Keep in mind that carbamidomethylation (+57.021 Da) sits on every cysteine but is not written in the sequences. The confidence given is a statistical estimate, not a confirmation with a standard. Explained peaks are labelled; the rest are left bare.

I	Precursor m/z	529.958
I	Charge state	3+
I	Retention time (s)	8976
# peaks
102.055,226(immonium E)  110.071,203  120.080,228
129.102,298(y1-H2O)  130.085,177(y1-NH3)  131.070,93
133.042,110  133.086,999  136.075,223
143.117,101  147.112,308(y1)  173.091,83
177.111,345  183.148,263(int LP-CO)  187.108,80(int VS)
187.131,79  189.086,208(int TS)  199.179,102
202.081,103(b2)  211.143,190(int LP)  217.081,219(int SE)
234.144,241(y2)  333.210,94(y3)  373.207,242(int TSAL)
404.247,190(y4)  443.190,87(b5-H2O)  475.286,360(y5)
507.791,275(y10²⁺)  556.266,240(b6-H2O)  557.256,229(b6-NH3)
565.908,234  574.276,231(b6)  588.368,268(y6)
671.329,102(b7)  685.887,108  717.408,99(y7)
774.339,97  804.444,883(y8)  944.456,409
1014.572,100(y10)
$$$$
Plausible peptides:
1) SNTSALPISEIAAVSK - 99%
Modified residues: none; Molecular formula: C68H118N18O25; Calculated monoisotopic mass: 1586.8516 Da; Share of listed intensity explained: 63%; Bond coverage: 11 of 15; Protein's organism: Homo sapiens; Residues whose order the peaks leave open: S1-N2, T3-L6

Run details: The biological material was derived from Homo sapiens. Experimental condition: material: colorectal tissue, microdissected cells (FFPE); clinical group: normal mucosa. Ions fragmented via HCD.